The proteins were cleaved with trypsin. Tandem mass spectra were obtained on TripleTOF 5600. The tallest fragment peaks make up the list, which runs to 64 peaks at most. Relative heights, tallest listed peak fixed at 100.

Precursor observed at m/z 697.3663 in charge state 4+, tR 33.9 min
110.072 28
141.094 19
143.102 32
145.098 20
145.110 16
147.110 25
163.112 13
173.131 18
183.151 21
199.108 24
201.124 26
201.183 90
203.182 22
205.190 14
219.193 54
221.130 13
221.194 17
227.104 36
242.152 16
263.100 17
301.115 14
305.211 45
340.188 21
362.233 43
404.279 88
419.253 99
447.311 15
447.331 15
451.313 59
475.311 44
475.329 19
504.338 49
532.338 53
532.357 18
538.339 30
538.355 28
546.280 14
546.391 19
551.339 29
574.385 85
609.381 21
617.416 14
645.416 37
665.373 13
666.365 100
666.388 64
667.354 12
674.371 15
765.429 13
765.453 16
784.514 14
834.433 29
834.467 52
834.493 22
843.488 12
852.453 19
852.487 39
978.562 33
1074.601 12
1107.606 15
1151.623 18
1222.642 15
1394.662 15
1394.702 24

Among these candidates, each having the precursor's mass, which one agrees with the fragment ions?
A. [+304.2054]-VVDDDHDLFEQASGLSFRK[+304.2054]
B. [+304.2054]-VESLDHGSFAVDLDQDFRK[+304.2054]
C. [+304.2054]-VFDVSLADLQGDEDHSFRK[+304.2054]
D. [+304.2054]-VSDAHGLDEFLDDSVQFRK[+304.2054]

C
Count the b and y ions that match: 2 for A, 2 for B, 10 for C and 2 for D.

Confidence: very strong, 99%
Ions assigned: {"b3": 666.365, "b1": 404.279, "y1": 451.313, "b5-H2O": 834.467, "whole tag": 305.211, "b5": 852.487, "y5": 978.562, "b2": 551.339, "immonium H": 110.072, "y9": 1394.702, "b8": 1151.623, "b4": 765.453, "y7": 1222.642, "QGD internal": 301.115}